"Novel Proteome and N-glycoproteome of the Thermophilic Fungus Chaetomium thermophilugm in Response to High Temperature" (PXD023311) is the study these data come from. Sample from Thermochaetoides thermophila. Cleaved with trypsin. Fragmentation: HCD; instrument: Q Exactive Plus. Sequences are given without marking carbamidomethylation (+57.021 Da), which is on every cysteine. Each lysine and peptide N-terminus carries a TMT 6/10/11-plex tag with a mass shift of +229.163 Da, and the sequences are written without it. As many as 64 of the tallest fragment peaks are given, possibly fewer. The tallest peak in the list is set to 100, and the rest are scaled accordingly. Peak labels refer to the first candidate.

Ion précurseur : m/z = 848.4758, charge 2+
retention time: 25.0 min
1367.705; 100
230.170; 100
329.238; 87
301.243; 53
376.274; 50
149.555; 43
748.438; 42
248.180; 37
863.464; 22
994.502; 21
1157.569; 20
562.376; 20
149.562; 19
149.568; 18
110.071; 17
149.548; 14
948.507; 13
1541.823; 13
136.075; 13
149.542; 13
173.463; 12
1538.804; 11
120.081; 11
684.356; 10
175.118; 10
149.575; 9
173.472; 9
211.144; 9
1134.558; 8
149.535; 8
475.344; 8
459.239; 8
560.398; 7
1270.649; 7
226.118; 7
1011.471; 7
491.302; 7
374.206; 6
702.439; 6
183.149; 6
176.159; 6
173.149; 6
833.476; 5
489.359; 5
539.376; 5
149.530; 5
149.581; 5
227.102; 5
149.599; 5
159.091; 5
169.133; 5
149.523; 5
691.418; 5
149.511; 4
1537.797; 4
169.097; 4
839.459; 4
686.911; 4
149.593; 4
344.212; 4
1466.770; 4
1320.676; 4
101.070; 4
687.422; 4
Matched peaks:
* 376.274 = y1 +K
* 475.344 = y2 +V
* 562.376 = y3 +S
* 691.418 = y4 +E
* 748.438 = y5 +G
* 863.464 = y6 +D
* 994.502 = y7 +M
* 1157.569 = y8 +Y
* 1270.649 = y9 +L
* 1367.705 = y10 +P
* 684.356 = y10++
* 329.238 = b1 +V
* 539.376 = b3 +PL
* 702.439 = b4 +Y
* 833.476 = b5 +M
* 948.507 = b6 +D
* 1134.558 = b8 +GE
* 1320.676 = b10 +SV
* 301.243 = a1
* 839.459 = prec-H2O++
* 183.149 = internal PL-CO
* 211.144 = internal PL
* 374.206 = internal PLY
* 136.075 = Imm-Y
* 230.170 = cleaved tag
Assignment: VPLYMDGESVK (confident)
Formula: C71[13C]8H128N14[15N]2O22S; Precursor error: +3.0 ppm; Source protein: Vacuolar protein sorting-associated protein 26-like protein (CTHT_0009750, G0S0E6); Position in protein: 36-46; Protein's organism: Chaetomium thermophilum; Observed mass: 1694.937 Da